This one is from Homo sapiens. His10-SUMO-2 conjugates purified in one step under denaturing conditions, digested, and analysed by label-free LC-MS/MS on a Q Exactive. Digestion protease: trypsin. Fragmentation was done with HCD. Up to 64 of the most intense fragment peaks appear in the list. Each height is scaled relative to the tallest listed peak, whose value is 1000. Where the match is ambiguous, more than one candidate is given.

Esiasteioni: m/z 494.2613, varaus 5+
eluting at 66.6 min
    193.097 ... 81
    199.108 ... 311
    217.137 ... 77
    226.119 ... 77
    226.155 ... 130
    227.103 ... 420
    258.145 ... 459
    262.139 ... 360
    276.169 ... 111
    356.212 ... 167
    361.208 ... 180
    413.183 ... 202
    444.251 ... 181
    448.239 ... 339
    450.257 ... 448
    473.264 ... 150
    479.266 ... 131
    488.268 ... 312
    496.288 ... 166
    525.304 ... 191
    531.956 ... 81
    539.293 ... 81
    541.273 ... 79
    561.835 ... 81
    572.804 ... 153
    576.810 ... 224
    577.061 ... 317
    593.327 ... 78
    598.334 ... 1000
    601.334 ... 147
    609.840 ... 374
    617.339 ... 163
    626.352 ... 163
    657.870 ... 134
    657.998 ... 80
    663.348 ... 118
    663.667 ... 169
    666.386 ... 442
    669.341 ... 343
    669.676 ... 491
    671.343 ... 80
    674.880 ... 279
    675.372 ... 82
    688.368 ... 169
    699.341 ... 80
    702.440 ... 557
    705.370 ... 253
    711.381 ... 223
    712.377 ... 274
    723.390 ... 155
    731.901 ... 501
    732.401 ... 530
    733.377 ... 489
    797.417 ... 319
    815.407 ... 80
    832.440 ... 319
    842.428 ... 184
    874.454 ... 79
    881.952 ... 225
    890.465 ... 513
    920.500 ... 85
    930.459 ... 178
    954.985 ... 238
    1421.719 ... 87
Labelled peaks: y2 +DK 262.139, y3 +V 361.208, y4 +S 448.239, y6 +NH 699.341, y10(2+) 609.840, y11(2+) +I 666.386, y12(2+) +M 731.901, y12(3+) 488.268, y13(2+) +M 797.417, y13(3+) 531.956, y14(2+) +W 890.465, y15(2+) +E 954.985, y16(3+) +P 669.341, b6 688.368, b7 +W 874.454, y10-NH3(2+) 601.334, y11-NH3(2+) 657.870, y12-NH3(2+) 723.390, y14-NH3(2+) 881.952, b6-NH3 671.343, a2 193.097, internal PEW 413.183, internal KPEW 541.273, y16(3+) M+1 669.676, y12(2+) M+1 732.401
Sequence: YGIKPEWMMIHRILNHSVDK - very strong
Mods: none
Chemical formula: C112H175N31O28S2
Theoretical neutral mass: 2466.2664 Da
Intensity explained: 42%
Backbone bonds with an ion: 11 of 19
Species: Homo sapiens